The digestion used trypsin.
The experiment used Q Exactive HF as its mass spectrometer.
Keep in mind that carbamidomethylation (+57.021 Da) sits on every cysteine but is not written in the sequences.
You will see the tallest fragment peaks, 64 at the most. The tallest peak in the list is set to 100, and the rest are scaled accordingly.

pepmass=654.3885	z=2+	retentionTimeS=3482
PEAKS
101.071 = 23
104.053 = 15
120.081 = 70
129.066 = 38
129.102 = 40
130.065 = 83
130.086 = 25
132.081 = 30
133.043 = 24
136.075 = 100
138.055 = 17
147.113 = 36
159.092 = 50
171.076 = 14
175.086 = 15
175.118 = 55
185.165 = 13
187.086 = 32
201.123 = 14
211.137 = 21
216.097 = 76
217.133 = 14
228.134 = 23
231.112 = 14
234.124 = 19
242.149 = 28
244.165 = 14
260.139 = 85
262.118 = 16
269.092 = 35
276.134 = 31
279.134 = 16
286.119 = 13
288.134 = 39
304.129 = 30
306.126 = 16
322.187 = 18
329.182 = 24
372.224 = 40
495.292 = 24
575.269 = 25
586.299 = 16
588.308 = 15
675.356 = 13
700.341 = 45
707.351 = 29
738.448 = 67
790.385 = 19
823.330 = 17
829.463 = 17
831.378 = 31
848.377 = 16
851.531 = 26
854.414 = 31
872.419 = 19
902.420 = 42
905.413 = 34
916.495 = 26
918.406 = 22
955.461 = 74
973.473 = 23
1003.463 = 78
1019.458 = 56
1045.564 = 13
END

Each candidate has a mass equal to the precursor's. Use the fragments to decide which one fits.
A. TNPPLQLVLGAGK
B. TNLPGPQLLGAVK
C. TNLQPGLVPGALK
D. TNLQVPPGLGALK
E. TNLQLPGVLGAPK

It's E: TNLQLPGVLGAPK. Per candidate, the matched b and y ions number 2 for A, 3 for B, 4 for C, 4 for D and 7 for E.

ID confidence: 0.99
What each peak is: {"101.071": "imm. Q", "129.102": "y(1)-H2O", "130.086": "y(1)-NH3", "147.113": "y(1)", "216.097": "b(2)", "244.165": "y(2)", "329.182": "b(3)", "372.224": "y(4)", "738.448": "y(8)", "851.531": "y(9)"}
Looks chimeric with: TWTAM(ox)NTYFR, charge 2, m/z 653.80; its peaks: y(1) 175.118, b(2) 288.134, y(2) 322.187, y(4) 586.299, y(5) 700.341, y(7) 918.406, y(8) 1019.458